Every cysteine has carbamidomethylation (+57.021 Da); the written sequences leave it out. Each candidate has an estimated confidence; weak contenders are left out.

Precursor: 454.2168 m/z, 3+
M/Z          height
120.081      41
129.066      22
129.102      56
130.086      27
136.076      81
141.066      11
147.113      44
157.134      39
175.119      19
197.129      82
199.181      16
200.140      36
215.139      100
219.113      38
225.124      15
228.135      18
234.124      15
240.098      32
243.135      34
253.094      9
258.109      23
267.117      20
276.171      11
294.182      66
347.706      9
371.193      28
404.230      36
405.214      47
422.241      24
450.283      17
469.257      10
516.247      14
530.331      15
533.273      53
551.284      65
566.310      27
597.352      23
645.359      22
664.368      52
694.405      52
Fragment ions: y_1 (147.11), y_3 (450.28), y_4 (597.35), y_5 (694.41), y_5++ (347.71), y_1-H2O (129.10), y_1-NH3 (130.09), a_2 (267.12), imm(F) (120.08), imm(Y) (136.08)
Putative peptide: YMEQDPFFRK
Reliability: 99%
Chemical formula: C63H89N15O17S | Calculated monoisotopic mass: 1359.6282 Da | Matched intensity: 28% | Cleavages seen: 4 of 9 | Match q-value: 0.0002 | From protein: 1,4-alpha-glucan branching enzyme GlgB (glgB, Q8RF62) | Protein positions: 377-386 | Observed mass: 1359.629 Da | Residues whose order the peaks leave open: Y1-D5, F8-R9

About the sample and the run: Sample organism: Fusobacterium nucleatum subsp. nucleatum ATCC 23726. Conditions of this sample: strain: ATCC 23726; material: cells; genome: NZ_CP028109.1. Proteolysis was carried out with trypsin. Peptides were fragmented with HCD and the spectra were recorded on Orbitrap Fusion.